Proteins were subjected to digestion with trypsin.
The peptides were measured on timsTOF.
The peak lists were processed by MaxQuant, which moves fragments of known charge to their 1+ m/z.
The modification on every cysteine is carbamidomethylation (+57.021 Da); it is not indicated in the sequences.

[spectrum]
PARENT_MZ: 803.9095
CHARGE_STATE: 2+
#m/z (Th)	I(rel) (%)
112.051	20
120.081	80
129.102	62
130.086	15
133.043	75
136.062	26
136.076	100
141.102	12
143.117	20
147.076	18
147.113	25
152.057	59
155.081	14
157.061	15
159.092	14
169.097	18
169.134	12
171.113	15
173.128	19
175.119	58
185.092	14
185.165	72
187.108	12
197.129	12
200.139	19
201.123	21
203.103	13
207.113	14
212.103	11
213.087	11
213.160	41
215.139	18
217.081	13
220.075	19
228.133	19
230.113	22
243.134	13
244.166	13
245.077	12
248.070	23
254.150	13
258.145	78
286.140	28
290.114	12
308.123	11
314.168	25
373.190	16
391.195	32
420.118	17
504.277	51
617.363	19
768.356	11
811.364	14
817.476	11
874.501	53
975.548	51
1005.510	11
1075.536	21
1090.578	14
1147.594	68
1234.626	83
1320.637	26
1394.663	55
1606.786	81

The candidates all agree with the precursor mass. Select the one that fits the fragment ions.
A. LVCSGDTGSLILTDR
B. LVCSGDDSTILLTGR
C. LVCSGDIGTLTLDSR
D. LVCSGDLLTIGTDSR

Option A. Ion types: b and y; matched: 13 for A, 8 for B, 8 for C and 8 for D.

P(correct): 99%
Peak assignments:
y12	1234.626
int GSL	258.145
imm. C(cam)	133.043
a2	185.165
y11	1147.594
y1	175.119
y13	1394.663
y8	874.501
y4	504.277
y9	975.548
b2	213.160
y3	391.195
y5	617.363
int CSGD	420.118
b3	373.190
y10	1090.578
y7	817.476